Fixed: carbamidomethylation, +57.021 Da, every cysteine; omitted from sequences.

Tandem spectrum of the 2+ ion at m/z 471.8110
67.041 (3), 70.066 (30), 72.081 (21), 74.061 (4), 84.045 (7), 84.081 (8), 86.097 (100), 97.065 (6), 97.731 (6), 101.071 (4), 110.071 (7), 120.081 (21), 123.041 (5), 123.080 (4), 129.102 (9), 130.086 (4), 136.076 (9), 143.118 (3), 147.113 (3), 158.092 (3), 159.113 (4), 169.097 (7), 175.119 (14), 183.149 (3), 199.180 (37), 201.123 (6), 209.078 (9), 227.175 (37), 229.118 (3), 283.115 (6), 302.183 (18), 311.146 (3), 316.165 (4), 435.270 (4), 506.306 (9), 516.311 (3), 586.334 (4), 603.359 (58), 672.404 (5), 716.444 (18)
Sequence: LLLPAFLR
Confidence: 99%
Mods: none
Chemical formula: C47H79N11O9
Calculated mass: 941.6062 Da
Precursor mass error: +1.3 ppm
Protein match: Rap guanine nucleotide exchange factor-like 1 (Rapgefl1, Q68EF8)
Position in protein: 62-69
Organism: Mus musculus
Measured neutral mass: 941.607 Da
Order not fixed by the main ion series: F6-L7
Ions assigned: immonium L/I = 86.097; y(5) = 603.359; a(2) = 199.180; b(2) = 227.175; immonium P = 70.066; immonium F = 120.081; y(5)^2+ = 302.183; y(6) = 716.444; y(1) = 175.119; y(4) = 506.306; internal-PA = 169.097; y(3) = 435.270; y(5)-17 = 586.334; internal-PAF = 316.165; y(1)-17 = 158.092

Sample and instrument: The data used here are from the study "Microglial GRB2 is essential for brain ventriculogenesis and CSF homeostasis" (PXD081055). The biological source of the sample is Mus musculus. The protein sample was treated with trypsin for digestion. Tandem mass spectra were obtained on Q Exactive Plus by means of HCD fragmentation.